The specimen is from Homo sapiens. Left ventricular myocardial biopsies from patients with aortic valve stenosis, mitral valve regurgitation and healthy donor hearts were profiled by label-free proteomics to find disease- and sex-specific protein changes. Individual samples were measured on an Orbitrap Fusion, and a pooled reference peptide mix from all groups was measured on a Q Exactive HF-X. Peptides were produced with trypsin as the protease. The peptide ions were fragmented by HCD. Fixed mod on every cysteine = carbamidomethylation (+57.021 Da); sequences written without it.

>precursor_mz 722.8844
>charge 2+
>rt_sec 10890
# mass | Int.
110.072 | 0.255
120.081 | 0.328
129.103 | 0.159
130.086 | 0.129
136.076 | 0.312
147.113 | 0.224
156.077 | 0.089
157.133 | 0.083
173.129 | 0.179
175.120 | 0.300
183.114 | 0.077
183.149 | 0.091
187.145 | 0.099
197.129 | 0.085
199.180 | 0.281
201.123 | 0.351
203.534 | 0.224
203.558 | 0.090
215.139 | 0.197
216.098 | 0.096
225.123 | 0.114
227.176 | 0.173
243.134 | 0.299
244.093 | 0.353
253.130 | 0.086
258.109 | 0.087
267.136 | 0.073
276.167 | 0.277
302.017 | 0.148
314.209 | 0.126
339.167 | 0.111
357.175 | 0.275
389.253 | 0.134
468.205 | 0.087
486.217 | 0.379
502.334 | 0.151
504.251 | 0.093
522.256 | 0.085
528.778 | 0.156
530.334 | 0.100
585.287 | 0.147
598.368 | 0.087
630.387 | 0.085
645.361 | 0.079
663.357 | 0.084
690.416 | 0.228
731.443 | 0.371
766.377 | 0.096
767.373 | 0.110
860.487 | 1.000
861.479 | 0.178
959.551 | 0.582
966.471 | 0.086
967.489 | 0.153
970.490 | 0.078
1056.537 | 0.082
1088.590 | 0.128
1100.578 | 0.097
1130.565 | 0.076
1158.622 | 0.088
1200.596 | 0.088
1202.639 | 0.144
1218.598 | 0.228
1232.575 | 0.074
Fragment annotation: [(175.120, "y(1) +R"), (276.167, "y(2) +T"), (389.253, "y(3) +L"), (502.334, "y(4) +I"), (630.387, "y(5) +Q"), (731.443, "y(6) +T"), (860.487, "y(7) +E"), (959.551, "y(8) +V"), (1088.590, "y(9) +E"), (1202.639, "y(10) +N"), (243.134, "b(2) +(fo)-TI"), (357.175, "b(3) +N"), (486.217, "b(4) +E"), (585.287, "b(5) +V"), (1056.537, "b(9)"), (225.123, "b(2)-18"), (339.167, "b(3)-18"), (468.205, "b(4)-18"), (215.139, "a(2)"), (199.180, "internal IL-28"), (216.098, "internal NE-28"), (227.176, "internal IL"), (244.093, "internal NE")]
ID: (fo)-TINEVETQILTR
Confidence: fair
Lower-ranked matches: T(fo)INEVETQILTR - speculative
Protein: Alpha-actinin-2 (ACTN2, P35609)